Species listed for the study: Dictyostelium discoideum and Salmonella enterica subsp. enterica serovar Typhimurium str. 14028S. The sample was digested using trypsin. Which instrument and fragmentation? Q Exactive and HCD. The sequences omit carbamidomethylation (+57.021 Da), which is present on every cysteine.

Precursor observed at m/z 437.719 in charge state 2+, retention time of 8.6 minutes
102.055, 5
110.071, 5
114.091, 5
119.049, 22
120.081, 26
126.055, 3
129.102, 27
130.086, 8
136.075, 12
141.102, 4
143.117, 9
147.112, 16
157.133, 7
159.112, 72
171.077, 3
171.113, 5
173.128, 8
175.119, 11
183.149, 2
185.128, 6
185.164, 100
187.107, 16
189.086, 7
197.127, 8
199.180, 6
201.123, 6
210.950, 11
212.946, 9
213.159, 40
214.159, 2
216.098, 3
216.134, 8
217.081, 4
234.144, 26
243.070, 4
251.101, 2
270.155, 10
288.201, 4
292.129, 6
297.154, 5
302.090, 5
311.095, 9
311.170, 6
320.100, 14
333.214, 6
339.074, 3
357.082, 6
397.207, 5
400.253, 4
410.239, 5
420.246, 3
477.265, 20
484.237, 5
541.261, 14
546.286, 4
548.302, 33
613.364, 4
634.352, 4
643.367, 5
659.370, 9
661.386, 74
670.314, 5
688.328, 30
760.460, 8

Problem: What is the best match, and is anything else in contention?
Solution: SVFGSYSK
Confidence: 0.99

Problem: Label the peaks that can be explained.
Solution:
* 120.081 = Imm-F
* 129.102 = y1-18
* 130.086 = y1-17
* 136.075 = Imm-Y
* 147.112 = y1
* 159.112 = a2
* 187.107 = b2
* 216.134 = y2-18
* 234.144 = y2
* 292.129 = FGS internal
* 397.207 = y3
* 484.237 = y4
* 541.261 = y5
* 670.314 = y6-18
* 688.328 = y6

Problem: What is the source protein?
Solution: Putative uncharacterized protein DDB_G0271238 (DDB_G0271238, Q55B99, Dictyostelium discoideum), residues 529 to 536.

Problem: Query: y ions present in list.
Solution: y1, y2, y3, y4, y5 and y6.

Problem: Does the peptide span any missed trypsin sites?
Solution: Zero.

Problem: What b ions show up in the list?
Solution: b2.